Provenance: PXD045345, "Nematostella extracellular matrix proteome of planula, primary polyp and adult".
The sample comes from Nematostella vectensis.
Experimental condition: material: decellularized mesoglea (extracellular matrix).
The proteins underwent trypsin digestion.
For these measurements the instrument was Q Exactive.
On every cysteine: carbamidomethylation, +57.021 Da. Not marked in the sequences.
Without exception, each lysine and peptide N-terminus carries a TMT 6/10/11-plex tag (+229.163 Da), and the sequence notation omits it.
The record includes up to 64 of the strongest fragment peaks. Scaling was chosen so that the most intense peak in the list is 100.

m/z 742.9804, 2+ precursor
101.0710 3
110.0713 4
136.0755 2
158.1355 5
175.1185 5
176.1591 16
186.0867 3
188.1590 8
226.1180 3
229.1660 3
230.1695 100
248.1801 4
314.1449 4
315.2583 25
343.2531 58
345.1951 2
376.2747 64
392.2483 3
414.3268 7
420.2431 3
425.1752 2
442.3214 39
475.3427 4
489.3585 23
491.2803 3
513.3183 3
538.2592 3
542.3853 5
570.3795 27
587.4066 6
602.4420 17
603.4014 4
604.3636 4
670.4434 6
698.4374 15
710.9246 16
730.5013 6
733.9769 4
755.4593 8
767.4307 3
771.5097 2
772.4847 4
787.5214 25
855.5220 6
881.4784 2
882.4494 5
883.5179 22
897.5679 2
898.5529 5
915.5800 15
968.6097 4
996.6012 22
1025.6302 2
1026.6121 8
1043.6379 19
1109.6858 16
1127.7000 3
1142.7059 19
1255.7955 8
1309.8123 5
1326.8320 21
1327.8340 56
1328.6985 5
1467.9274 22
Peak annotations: 101.0710 immonium Q, 186.0867 internal QG, 230.1695 tag ion, 314.1449 internal QQG, 315.2583 a1, 343.2531 b1, 376.2747 y1, 414.3268 a2, 442.3214 b2, 489.3585 y2, 542.3853 a3, 570.3795 b3, 602.4420 y3, 670.4434 a4, 698.4374 b4, 730.5013 y4, 733.9769 prec-H2O 2+, 755.4593 b5, 787.5214 y5, 855.5220 a6, 883.5179 b6, 898.5529 y6-NH3, 915.5800 y6, 968.6097 a7, 996.6012 b7, 1026.6121 y7-NH3, 1043.6379 y7, 1109.6858 b8, 1142.7059 y8
Putative peptide: LVQQGQLIK (0.99)
PTMs: only the fixed ones
Chemical formula: C62[13C]8H123N15[15N]2O17
Theoretical neutral mass: 1483.9492 Da
Error: -2.0 ppm
Taxon: Nematostella vectensis
Precursor neutral mass: 1483.946 Da
Residues whose order the peaks leave open: none